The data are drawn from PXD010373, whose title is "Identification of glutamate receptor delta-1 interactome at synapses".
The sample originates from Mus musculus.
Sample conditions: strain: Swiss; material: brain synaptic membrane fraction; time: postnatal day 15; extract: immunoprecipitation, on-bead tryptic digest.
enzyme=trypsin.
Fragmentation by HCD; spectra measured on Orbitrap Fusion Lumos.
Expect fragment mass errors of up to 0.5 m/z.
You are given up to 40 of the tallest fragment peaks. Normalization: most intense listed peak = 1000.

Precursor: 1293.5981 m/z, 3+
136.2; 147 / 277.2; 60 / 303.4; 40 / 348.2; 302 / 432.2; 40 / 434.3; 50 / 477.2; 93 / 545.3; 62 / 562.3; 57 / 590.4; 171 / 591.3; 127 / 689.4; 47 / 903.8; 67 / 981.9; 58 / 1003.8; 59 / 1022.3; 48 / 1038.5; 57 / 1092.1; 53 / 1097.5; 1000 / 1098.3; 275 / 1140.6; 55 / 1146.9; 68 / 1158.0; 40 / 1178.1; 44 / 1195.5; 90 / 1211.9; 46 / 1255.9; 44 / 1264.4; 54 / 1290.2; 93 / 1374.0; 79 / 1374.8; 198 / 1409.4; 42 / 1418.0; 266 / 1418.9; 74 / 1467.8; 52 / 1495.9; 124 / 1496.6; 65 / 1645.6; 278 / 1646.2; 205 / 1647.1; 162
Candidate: ALYLEPSDGVSPTQETGEAQSQDDERSALDVASEQR
Conf.: strong
PTMs: none; Formula: C159H252N46O67; Monoisotopic mass: 3877.7726 Da; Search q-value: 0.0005; Organism: Mus musculus; Measured neutral mass: 3877.772 Da; Order taken from the database: A1-Y3, L4-E5, P6-D8, G9-V10, P12-E15, T16-Q20, S21-D30, V31-S33, Q35-R36
Annotation:
136.2; 147 [immonium Y] / 277.2; 60 [unassigned] / 303.4; 40 [y2] / 348.2; 302 [b3] / 432.2; 40 [y3] / 434.3; 50 [unassigned] / 477.2; 93 [unassigned] / 545.3; 62 [unassigned] / 562.3; 57 [a5] / 590.4; 171 [y5 or b5] / 591.3; 127 [unassigned] / 689.4; 47 [y6] / 903.8; 67 [y16++] / 981.9; 58 [unassigned] / 1003.8; 59 [unassigned] / 1022.3; 48 [unassigned] / 1038.5; 57 [unassigned] / 1092.1; 53 [unassigned] / 1097.5; 1000 [y31+++] / 1098.3; 275 [unassigned] / 1140.6; 55 [unassigned] / 1146.9; 68 [y21++] / 1158.0; 40 [unassigned] / 1178.1; 44 [y33+++] / 1195.5; 90 [unassigned] / 1211.9; 46 [unassigned] / 1255.9; 44 [unassigned] / 1264.4; 54 [unassigned] / 1290.2; 93 [unassigned] / 1374.0; 79 [y25++] / 1374.8; 198 [unassigned] / 1409.4; 42 [unassigned] / 1418.0; 266 [y26++] / 1418.9; 74 [unassigned] / 1467.8; 52 [unassigned] / 1495.9; 124 [y28++] / 1496.6; 65 [unassigned] / 1645.6; 278 [b31++ or y31++] / 1646.2; 205 [unassigned] / 1647.1; 162 [unassigned]